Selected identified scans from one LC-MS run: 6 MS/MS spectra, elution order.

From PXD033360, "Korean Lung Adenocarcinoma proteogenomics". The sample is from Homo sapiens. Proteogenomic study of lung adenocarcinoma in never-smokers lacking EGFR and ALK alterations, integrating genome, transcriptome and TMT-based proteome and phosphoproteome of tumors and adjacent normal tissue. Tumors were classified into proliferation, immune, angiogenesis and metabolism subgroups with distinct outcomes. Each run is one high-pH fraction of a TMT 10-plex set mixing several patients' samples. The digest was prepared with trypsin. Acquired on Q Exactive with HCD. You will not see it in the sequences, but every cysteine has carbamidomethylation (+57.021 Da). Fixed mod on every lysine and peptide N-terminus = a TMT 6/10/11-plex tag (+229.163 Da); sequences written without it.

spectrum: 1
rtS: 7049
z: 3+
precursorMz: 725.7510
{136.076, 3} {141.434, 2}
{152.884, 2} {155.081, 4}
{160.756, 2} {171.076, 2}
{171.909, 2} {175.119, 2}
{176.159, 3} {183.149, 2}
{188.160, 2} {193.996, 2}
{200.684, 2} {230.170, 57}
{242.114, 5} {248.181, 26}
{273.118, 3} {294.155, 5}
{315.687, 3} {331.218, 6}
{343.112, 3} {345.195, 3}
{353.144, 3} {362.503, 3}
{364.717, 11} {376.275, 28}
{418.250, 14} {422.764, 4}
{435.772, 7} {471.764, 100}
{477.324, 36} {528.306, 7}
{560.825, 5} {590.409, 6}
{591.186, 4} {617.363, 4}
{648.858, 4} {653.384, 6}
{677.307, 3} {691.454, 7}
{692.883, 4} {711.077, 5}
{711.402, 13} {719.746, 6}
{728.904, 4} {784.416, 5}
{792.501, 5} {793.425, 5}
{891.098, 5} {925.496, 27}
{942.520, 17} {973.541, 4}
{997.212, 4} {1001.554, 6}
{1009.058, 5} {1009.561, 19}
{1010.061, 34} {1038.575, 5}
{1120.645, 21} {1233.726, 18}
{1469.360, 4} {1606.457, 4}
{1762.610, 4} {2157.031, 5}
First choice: TSPGRVDLPGSSTTLTK (99%)
Mods: only the fixed ones
Precursor error: -0.0 ppm
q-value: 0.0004
Precursor neutral mass: 2174.231 Da
Fragment ions: 155.081: internal PG | 230.170: cleaved tag | 242.114: internal SPG | 331.218: b1 | 364.717: b5++ | 376.275: y1 | 418.250: b2 | 471.764: b7++ | 477.324: y2 | 528.306: b8++ | 560.825: y9++ | 590.409: y3 | 617.363: y10++ | 648.858: b11++ | 691.454: y4 | 711.402: b5-NH3 | 719.746: parent-H2O+++ | 784.416: b14-H2O++ | 792.501: y5 | 793.425: b14++ | 925.496: b7-NH3 | 942.520: b7 | 1038.575: b8-NH3 | 1120.645: y9 | 1233.726: y10

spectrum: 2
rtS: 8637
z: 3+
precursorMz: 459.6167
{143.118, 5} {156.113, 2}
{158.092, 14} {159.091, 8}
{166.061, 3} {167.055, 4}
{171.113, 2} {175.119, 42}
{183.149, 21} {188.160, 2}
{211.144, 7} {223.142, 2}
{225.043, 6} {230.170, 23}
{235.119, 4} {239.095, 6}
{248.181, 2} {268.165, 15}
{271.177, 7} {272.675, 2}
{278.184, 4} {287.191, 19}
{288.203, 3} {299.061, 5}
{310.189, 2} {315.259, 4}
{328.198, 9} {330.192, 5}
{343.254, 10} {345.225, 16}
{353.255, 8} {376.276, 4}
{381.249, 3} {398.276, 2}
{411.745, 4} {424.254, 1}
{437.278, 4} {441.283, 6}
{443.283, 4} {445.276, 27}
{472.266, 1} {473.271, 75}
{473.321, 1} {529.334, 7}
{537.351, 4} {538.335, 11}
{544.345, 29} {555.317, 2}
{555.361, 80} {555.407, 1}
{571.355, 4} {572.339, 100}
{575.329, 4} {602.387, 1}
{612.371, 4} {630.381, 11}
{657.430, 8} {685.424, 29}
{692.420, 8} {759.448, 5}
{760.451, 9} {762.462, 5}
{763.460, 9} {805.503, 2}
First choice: GWVIHPLGLR (99%)
Mods: only the fixed ones
Precursor error: -0.6 ppm
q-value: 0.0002
Precursor neutral mass: 1375.828 Da
Fragment ions: 143.118: internal LG-CO | 158.092: y1-NH3 | 159.091: immonium W | 171.113: internal LG | 175.119: y1 | 183.149: internal PL-CO | 211.144: internal PL | 230.170: cleaved tag | 235.119: internal HP | 268.165: internal PLG | 271.177: y2-NH3 | 278.184: y5++ | 287.191: b1 | 288.203: y2 | 328.198: y3-NH3 | 345.225: y3 | 381.249: internal PLGL | 411.745: b5++ | 441.283: y4-NH3 | 445.276: a2 | 473.271: b2 | 538.335: y5-NH3 | 544.345: a3 | 555.361: y5 | 572.339: b3 | 657.430: a4 | 685.424: b4 | 692.420: y6 | 805.503: y7

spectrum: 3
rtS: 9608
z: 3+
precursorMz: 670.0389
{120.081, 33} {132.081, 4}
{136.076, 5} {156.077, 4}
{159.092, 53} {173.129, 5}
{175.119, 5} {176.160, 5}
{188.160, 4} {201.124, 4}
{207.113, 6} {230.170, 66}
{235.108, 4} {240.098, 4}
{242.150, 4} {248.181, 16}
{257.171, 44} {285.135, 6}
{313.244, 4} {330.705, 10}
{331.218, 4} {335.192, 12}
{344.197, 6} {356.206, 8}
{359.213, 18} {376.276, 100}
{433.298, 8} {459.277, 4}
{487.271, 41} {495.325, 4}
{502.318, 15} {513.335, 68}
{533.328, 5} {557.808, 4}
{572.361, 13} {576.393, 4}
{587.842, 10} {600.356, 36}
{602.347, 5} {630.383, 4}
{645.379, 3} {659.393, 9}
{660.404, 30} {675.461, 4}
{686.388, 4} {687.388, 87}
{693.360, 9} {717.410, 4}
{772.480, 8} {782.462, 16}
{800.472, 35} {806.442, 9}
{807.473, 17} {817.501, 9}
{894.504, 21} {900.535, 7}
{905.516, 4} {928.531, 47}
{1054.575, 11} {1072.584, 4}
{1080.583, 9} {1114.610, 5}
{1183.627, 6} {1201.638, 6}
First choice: EQLSIQWSFFHK (99%)
Mods: only the fixed ones
Precursor error: -1.7 ppm
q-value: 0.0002
Precursor neutral mass: 2007.095 Da
Fragment ions: 120.081: immonium F | 159.092: immonium W | 173.129: internal LS-CO | 201.124: internal LS | 207.113: internal SF-CO | 230.170: cleaved tag | 235.108: internal SF | 242.150: internal QL | 257.171: y2++ | 285.135: internal FH | 330.705: y3++ | 331.218: a1 | 359.213: b1 | 376.276: y1 | 459.277: a2 | 487.271: b2 | 495.325: y2-H2O | 513.335: y2 | 572.361: a3 | 600.356: b3 | 659.393: a4 | 660.404: y3 | 687.388: b4 | 772.480: a5 | 782.462: b5-H2O | 800.472: b5 | 807.473: y4 | 894.504: y5 | 900.535: a6 | 928.531: b6 | 1080.583: y6 | 1114.610: b7 | 1183.627: b8-H2O | 1201.638: b8

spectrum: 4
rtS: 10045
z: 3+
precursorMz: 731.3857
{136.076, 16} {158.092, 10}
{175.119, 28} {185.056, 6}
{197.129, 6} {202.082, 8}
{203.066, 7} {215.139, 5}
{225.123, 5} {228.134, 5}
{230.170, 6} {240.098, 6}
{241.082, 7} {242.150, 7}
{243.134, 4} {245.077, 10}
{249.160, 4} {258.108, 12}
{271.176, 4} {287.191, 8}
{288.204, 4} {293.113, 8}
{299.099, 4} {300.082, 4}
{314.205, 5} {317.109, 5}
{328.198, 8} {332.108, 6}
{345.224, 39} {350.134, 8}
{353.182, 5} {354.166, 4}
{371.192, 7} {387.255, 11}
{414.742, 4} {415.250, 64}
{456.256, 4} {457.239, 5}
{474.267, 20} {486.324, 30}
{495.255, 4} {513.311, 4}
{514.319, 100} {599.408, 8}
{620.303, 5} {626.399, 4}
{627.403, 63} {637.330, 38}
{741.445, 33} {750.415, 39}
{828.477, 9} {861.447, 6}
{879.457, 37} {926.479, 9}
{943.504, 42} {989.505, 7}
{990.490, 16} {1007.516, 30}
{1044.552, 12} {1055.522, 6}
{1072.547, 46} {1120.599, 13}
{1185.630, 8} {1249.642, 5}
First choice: GQVLNSDELQELYEGLR (99%)
Mods: only the fixed ones
Precursor error: +1.3 ppm
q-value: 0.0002
Precursor neutral mass: 2191.135 Da
Fragment ions: 136.076: immonium Y | 158.092: y1-NH3 | 175.119: y1 | 185.056: internal SD-H2O | 202.082: internal NS | 203.066: internal SD | 215.139: internal EL-CO | 225.123: internal EL-H2O | 228.134: internal QV | 230.170: cleaved tag | 240.098: internal QE-H2O | 242.150: internal LQ | 243.134: internal EL | 245.077: internal DE | 258.108: internal QE | 271.176: y2-NH3 | 287.191: b1 | 288.204: y2 | 293.113: internal YE | 299.099: internal NSD-H2O | 317.109: internal NSD | 328.198: y3-NH3 | 332.108: internal SDE | 345.224: y3 | 350.134: internal YEG | 353.182: internal ELQ-H2O | 371.192: internal ELQ | 387.255: a2 | 415.250: b2 | 456.256: y4-H2O | 457.239: y4-NH3 | 474.267: y4 | 486.324: a3 | 495.255: y8-H2O++ | 514.319: b3 | 599.408: a4 | 620.303: y5-NH3 | 627.403: b4 | 637.330: y5 | 741.445: b5 | 750.415: y6 | 828.477: b6 | 861.447: y7-H2O | 879.457: y7 | 926.479: b7-NH3 | 943.504: b7 | 989.505: y8-H2O | 990.490: y8-NH3 | 1007.516: y8 | 1044.552: a8 | 1055.522: b8-NH3 | 1072.547: b8 | 1120.599: y9 | 1185.630: b9 | 1249.642: y10

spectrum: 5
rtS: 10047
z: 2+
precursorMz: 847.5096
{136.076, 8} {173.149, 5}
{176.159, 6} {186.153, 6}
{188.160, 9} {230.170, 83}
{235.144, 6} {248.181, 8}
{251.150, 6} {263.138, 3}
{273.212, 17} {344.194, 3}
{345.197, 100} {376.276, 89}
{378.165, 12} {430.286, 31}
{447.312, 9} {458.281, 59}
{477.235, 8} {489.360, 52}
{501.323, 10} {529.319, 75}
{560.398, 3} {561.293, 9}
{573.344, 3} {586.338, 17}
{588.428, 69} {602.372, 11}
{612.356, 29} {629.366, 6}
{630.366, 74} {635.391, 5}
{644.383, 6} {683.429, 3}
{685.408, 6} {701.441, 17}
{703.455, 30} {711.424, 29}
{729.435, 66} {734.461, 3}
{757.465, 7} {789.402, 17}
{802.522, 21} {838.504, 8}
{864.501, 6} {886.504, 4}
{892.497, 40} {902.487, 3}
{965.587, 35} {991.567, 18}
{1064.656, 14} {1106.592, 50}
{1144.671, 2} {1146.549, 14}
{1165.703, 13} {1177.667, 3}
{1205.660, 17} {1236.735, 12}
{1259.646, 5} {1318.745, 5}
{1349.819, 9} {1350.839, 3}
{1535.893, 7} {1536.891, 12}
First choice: DLATVYVDVLK (99%)
Mods: only the fixed ones
Precursor error: -1.3 ppm
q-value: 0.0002
Precursor neutral mass: 1693.005 Da
Fragment ions: 136.076: immonium Y | 230.170: cleaved tag | 235.144: internal VY-CO | 263.138: internal VY | 345.197: b1 | 376.276: y1 | 378.165: internal YVD | 430.286: a2 | 458.281: b2 | 477.235: internal VYVD | 489.360: y2 | 501.323: a3 | 529.319: b3 | 588.428: y3 | 602.372: a4 | 612.356: b4-H2O | 630.366: b4 | 701.441: a5 | 703.455: y4 | 711.424: b5-H2O | 729.435: b5 | 802.522: y5 | 838.504: parent-H2O++ | 864.501: a6 | 892.497: b6 | 965.587: y6 | 991.567: b7 | 1064.656: y7 | 1106.592: b8 | 1165.703: y8 | 1177.667: a9 | 1205.660: b9 | 1236.735: y9 | 1318.745: b10 | 1349.819: y10
Looks chimeric with: AMEVEIEDLHLQIDDIAK, 3+, precursor 847.46. Ions: 447.312: y2 | 560.398: y3 | 561.293: b3 | 789.402: b5 | 902.487: b6 | 1144.671: y8 | 1146.549: b8 | 1259.646: b9

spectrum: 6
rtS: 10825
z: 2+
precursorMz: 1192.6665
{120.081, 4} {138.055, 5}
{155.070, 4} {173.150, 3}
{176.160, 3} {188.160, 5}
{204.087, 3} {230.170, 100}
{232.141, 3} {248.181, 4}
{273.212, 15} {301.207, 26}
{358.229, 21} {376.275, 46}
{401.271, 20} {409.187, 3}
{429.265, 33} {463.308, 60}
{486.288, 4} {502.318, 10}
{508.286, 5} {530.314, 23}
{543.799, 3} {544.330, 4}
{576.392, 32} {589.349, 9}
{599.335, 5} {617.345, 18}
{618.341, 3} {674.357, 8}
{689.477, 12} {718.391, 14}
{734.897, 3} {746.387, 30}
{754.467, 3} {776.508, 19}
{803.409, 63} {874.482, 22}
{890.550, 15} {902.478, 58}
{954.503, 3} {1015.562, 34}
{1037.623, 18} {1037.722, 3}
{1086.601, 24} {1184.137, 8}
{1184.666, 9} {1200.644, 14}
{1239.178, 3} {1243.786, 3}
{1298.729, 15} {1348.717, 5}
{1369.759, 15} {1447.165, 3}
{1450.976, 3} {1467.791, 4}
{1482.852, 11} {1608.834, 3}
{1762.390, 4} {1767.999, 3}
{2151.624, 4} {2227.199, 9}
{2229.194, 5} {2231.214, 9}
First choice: AGATSEGVLANFFNSLLSK (99%)
Mods: only the fixed ones
Precursor error: +1.3 ppm
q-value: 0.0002
Precursor neutral mass: 2383.318 Da
Fragment ions: 120.081: immonium F | 230.170: cleaved tag | 273.212: a1 | 301.207: b1 | 358.229: b2 | 376.275: y1 | 401.271: a3 | 409.187: internal NFF | 429.265: b3 | 463.308: y2 | 502.318: a4 | 530.314: b4 | 576.392: y3 | 589.349: a5 | 599.335: b5-H2O | 617.345: b5 | 689.477: y4 | 718.391: a6 | 746.387: b6 | 776.508: y5 | 803.409: b7 | 874.482: a8 | 890.550: y6 | 902.478: b8 | 1015.562: b9 | 1037.623: y7 | 1086.601: b10 | 1200.644: b11 | 1298.729: y9 | 1369.759: y10 | 1482.852: y11 | 1608.834: b14 | 1767.999: y14